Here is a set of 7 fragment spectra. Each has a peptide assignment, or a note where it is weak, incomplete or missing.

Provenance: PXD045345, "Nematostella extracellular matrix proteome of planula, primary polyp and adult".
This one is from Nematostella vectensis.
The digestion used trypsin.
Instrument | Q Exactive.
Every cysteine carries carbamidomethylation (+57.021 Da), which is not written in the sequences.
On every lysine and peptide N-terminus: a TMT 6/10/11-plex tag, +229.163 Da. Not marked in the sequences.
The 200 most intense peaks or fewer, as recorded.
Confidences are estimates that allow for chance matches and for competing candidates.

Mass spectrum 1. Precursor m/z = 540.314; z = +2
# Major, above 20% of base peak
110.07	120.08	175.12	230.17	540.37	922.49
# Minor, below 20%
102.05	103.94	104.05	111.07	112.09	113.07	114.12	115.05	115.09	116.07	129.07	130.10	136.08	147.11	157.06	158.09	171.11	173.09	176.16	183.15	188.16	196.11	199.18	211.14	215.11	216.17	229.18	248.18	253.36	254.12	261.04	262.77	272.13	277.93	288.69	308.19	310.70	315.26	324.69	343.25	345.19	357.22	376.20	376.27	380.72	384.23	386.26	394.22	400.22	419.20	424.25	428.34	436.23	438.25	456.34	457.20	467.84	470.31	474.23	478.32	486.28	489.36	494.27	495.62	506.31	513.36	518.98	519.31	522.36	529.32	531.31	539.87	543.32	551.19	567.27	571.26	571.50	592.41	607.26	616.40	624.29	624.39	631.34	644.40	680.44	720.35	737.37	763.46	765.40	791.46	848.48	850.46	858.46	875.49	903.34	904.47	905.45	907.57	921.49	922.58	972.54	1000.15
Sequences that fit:
1. LIGMFGGR: very likely, 95%
Mods: only the fixed ones
Neutral mass: 1078.613 Da
Residues the ladder does not order: none
Ion assignments:
104.05,imm M
112.09,imm R-NH3
120.08,imm F
158.09,y1-NH3+
175.12,y1+
215.11,y2-NH3+
230.17,intact tag
272.13,y3-NH3+
315.26,a1+
343.25,b1+
419.20,y4-NH3+
428.34,a2+
436.23,y4+
456.34,b2+
513.36,b3+
531.31,precursor-H2O++
567.27,y5+
607.26,y6-NH3+
616.40,a4+
624.29,y6+
644.40,b4+
720.35,y7-NH3+
737.37,y7+
791.46,b5+
848.48,b6+

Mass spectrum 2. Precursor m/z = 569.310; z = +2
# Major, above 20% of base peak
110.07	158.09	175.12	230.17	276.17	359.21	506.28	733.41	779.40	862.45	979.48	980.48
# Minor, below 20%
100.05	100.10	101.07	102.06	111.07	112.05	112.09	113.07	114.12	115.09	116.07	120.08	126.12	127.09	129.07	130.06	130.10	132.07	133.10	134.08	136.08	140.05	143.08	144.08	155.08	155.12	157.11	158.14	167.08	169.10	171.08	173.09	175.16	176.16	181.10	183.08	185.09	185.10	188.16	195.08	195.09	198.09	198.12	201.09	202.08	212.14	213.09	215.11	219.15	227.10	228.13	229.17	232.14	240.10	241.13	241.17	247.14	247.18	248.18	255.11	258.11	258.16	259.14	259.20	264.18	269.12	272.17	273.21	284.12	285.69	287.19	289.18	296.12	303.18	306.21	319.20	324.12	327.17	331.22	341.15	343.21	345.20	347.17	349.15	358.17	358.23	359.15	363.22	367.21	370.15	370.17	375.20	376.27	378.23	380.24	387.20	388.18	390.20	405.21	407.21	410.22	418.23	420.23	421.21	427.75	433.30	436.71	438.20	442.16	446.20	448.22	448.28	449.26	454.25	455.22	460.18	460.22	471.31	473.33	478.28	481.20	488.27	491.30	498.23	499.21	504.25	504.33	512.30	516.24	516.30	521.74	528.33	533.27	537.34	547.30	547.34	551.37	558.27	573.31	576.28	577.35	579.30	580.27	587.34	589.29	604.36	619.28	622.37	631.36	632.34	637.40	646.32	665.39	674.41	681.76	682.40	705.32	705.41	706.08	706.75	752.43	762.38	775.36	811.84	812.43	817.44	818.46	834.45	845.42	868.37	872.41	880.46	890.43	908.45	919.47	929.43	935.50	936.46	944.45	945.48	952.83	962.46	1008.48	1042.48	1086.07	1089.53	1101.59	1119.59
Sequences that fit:
1. EFVQETR: very likely, 95%
Mods: only the fixed ones
Neutral mass: 1136.605 Da
Residues the ladder does not order: none
Ion assignments:
101.07,imm Q
102.06,imm E
112.09,imm R-NH3
120.08,imm F
126.12,reporter ion
157.11,y1-H2O+
158.09,y1-NH3+
175.12,y1+
219.15,internal-FV-CO
228.13,internal-VQ
230.17,intact tag
240.10,internal-QE-H2O
247.14,internal-FV
258.11,internal-QE
258.16,y2-H2O+
259.14,y2-NH3+
276.17,y2+
331.22,a1+
341.15,internal-QET-H2O
359.15,internal-QET
359.21,b1+
375.20,internal-FVQ
387.20,y3-H2O+
388.18,y3-NH3+
390.20,y6++
405.21,y3+
478.28,a2+
488.27,b2-H2O+
504.25,internal-FVQE
506.28,b2+
516.24,y4-NH3+
533.27,y4+
577.35,a3+
587.34,b3-H2O+
632.34,y5+
705.41,a4+
733.41,b4+
762.38,y6-NH3+
779.40,y6+
834.45,a5+
845.42,b5-NH3+
862.45,b5+
945.48,b6-H2O+

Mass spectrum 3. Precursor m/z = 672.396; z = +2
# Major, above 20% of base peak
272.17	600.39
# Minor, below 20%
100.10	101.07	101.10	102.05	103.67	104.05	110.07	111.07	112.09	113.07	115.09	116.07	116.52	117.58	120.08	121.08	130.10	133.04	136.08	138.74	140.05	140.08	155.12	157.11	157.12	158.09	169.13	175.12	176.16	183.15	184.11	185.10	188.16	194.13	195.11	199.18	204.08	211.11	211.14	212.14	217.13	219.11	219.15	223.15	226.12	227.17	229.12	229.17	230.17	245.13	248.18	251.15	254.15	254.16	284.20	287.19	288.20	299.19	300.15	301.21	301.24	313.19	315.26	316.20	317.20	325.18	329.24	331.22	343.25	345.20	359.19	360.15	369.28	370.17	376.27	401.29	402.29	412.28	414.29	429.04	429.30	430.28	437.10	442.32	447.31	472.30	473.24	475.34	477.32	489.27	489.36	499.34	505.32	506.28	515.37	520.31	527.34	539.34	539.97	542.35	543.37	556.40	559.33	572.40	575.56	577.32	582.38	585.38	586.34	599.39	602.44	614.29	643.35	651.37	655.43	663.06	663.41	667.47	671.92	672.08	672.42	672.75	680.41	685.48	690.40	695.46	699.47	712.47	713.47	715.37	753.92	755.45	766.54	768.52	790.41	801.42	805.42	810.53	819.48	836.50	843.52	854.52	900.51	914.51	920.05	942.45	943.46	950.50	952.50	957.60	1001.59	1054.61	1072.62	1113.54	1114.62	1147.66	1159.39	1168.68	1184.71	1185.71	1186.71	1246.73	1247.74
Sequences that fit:
1. SLLGLPFDPR: very likely, 95%
Mods: only the fixed ones
Neutral mass: 1342.777 Da
Residues the ladder does not order: none
Ion assignments:
112.09,imm R-NH3
120.08,imm F
121.08,imm F M+1
157.11,y1-H2O+
158.09,y1-NH3+
175.12,y1+
183.15,internal-LP-CO
199.18,internal-LL-CO
211.14,internal-LP
217.13,internal-PF-CO
227.17,internal-LL
230.17,intact tag
245.13,internal-PF
254.16,y2-H2O+
272.17,y2+
284.20,internal-LLG
317.20,b1+
360.15,internal-PFD
370.17,y3-NH3+
402.29,a2+
412.28,b2-H2O+
430.28,b2+
473.24,internal-LPFD
515.37,a3+
543.37,b3+
572.40,a4+
582.38,b4-H2O+
600.39,b4+
614.29,y5-NH3+
685.48,a5+
695.46,b5-H2O+
713.47,b5+
801.42,y7+
810.53,b6+
914.51,y8+
957.60,b7+
1054.61,b8-H2O+
1072.62,b8+

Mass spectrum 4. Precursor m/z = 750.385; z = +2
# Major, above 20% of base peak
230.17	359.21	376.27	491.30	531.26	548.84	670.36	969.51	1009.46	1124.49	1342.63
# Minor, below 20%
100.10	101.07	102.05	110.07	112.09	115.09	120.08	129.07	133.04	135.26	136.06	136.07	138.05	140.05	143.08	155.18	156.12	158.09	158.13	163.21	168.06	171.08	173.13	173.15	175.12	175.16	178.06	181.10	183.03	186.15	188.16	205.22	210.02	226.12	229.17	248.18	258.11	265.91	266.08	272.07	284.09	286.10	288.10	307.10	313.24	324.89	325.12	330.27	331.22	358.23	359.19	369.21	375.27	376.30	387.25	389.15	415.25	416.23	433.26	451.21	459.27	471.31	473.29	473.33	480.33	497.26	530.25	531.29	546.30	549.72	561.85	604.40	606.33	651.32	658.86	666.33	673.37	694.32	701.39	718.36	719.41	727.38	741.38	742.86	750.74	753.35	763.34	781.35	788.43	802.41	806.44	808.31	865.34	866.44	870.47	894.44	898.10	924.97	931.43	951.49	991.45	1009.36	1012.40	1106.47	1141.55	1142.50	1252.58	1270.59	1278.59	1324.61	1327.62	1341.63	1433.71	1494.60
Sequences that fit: unidentified
Neutral mass: 1498.755 Da

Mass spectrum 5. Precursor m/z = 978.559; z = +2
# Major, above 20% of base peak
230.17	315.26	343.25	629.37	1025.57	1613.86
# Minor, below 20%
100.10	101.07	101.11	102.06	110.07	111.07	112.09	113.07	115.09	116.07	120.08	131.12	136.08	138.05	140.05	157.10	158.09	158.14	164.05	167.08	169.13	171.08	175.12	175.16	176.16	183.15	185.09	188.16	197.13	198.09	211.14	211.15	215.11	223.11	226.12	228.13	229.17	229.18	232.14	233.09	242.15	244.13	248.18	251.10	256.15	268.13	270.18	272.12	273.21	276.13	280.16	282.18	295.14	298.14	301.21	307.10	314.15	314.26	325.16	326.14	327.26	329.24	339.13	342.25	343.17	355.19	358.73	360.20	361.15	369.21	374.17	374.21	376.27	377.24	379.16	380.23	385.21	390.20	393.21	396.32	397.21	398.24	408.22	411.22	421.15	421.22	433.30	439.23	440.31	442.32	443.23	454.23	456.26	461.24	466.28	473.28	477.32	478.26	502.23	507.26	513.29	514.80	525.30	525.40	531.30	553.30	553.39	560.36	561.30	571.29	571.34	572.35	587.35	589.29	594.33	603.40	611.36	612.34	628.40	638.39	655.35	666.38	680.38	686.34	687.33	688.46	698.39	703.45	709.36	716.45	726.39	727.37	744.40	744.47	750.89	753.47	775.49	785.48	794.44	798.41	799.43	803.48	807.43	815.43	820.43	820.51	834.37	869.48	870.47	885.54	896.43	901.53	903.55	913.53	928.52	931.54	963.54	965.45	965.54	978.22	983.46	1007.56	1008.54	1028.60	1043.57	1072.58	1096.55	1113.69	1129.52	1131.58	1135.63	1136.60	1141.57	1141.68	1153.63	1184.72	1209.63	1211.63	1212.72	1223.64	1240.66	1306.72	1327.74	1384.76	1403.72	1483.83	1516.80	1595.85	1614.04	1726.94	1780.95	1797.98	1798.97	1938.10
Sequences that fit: unknown
Neutral mass: 1955.103 Da

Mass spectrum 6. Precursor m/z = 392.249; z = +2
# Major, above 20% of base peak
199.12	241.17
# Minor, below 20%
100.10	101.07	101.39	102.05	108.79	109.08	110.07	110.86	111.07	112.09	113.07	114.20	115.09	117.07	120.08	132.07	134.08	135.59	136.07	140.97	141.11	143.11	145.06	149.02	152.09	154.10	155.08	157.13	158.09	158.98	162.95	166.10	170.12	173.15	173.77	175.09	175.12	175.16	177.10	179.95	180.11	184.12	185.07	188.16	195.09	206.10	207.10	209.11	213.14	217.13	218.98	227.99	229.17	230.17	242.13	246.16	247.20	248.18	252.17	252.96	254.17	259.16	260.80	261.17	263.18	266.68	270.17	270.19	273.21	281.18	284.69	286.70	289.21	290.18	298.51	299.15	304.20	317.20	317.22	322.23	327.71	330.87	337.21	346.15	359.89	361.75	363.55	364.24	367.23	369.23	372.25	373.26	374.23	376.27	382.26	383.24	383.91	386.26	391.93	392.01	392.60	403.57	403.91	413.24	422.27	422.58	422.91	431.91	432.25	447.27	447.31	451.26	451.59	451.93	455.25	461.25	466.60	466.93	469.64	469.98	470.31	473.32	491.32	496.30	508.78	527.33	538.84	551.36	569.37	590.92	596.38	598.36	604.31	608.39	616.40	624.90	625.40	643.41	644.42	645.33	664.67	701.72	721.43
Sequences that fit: none found
Neutral mass: 782.483 Da

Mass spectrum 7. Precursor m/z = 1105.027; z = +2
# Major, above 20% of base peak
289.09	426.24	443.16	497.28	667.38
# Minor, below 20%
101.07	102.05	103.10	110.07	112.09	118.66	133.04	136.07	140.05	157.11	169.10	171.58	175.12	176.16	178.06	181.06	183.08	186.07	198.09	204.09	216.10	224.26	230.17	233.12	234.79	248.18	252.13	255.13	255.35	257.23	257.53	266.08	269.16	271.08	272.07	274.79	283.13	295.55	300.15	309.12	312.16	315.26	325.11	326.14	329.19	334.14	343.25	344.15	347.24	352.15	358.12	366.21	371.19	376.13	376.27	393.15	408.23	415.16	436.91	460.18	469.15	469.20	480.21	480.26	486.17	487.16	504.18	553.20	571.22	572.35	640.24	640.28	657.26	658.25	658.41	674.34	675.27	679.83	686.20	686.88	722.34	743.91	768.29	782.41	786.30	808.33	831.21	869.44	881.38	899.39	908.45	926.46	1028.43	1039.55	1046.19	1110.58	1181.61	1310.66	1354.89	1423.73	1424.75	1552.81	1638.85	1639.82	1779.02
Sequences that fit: no peptide assigned
Neutral mass: 2208.039 Da